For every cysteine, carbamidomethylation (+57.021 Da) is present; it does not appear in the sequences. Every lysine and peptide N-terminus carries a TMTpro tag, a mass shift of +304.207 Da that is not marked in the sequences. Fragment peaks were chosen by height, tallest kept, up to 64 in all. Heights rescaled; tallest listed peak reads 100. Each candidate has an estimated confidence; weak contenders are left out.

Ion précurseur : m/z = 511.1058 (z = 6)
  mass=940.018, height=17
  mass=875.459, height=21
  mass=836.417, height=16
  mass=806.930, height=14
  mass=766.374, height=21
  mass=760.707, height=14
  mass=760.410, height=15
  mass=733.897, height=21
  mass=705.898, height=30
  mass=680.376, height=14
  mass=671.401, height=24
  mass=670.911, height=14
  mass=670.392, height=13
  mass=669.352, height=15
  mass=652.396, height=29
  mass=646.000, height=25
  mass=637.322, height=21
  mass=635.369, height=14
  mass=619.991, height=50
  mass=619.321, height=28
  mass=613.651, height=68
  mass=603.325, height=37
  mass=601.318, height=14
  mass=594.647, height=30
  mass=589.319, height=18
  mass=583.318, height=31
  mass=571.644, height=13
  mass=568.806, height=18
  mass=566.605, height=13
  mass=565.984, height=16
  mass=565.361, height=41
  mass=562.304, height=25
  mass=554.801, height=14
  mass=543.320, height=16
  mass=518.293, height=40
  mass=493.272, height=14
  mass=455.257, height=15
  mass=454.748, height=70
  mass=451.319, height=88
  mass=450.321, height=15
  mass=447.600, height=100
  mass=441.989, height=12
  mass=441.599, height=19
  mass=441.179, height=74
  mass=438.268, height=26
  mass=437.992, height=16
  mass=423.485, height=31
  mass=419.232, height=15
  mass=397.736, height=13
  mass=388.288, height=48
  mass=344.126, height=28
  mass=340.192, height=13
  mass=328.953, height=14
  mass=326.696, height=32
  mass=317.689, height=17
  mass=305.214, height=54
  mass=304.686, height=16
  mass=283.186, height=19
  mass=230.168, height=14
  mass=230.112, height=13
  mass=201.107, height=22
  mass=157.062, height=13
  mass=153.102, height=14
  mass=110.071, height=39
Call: HTHIDKPDCSGPPMDISNK
Estimated confidence: very high
Mods: only the fixed ones | Chemical formula: C113[13C]21H216N30[15N]6O40S2 | Explained intensity: 46% | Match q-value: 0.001 | Source protein: Transmembrane 9 superfamily member 2 (TM9SF2, Q99805) | Location: 242-260 | Measured neutral mass: 3060.591 Da | Order taken from the database: H1-T2, I4-D5, P7-D8, S10-G11, P13-D15
What each peak is:
  mass=940.018, height=17 = none
  mass=875.459, height=21 = none
  mass=836.417, height=16 = none
  mass=806.930, height=14 = none
  mass=766.374, height=21 = b15^3+
  mass=760.707, height=14 = none
  mass=760.410, height=15 = internal-DKPD
  mass=733.897, height=21 = none
  mass=705.898, height=30 = none
  mass=680.376, height=14 = b3
  mass=671.401, height=24 = none
  mass=670.911, height=14 = b6^2+
  mass=670.392, height=13 = none
  mass=669.352, height=15 = none
  mass=652.396, height=29 = y3
  mass=646.000, height=25 = none
  mass=637.322, height=21 = none
  mass=635.369, height=14 = y3-NH3
  mass=619.991, height=50 = none
  mass=619.321, height=28 = none
  mass=613.651, height=68 = none
  mass=603.325, height=37 = y8^2+
  mass=601.318, height=14 = none
  mass=594.647, height=30 = none
  mass=589.319, height=18 = none
  mass=583.318, height=31 = none
  mass=571.644, height=13 = b9^3+
  mass=568.806, height=18 = none
  mass=566.605, height=13 = none
  mass=565.984, height=16 = none
  mass=565.361, height=41 = y2
  mass=562.304, height=25 = none
  mass=554.801, height=14 = y7^2+
  mass=543.320, height=16 = b2
  mass=518.293, height=40 = b8^3+
  mass=493.272, height=14 = none
  mass=455.257, height=15 = none
  mass=454.748, height=70 = b5^2+
  mass=451.319, height=88 = y1
  mass=450.321, height=15 = none
  mass=447.600, height=100 = b6^3+
  mass=441.989, height=12 = none
  mass=441.599, height=19 = none
  mass=441.179, height=74 = internal-PPMD
  mass=438.268, height=26 = none
  mass=437.992, height=16 = none
  mass=423.485, height=31 = none
  mass=419.232, height=15 = none
  mass=397.736, height=13 = none
  mass=388.288, height=48 = none
  mass=344.126, height=28 = internal-PMD
  mass=340.192, height=13 = none
  mass=328.953, height=14 = none
  mass=326.696, height=32 = y3^2+
  mass=317.689, height=17 = none
  mass=305.214, height=54 = intact tag
  mass=304.686, height=16 = none
  mass=283.186, height=19 = y2^2+
  mass=230.168, height=14 = none
  mass=230.112, height=13 = none
  mass=201.107, height=22 = none
  mass=157.062, height=13 = none
  mass=153.102, height=14 = none
  mass=110.071, height=39 = H immonium

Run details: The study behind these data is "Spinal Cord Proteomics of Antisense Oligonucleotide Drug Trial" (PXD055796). Material from Homo sapiens was analysed. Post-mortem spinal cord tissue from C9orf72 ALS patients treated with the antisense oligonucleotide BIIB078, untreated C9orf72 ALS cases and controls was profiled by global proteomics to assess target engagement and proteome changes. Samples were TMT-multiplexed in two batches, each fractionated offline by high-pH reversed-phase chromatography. Recorded for this sample: run type: fraction series; material: spinal cord tissue; extract: high-pH reversed-phase peptide fraction; fraction: 86. The protease here was trypsin. Spectra were recorded on Orbitrap Astral using HCD fragmentation.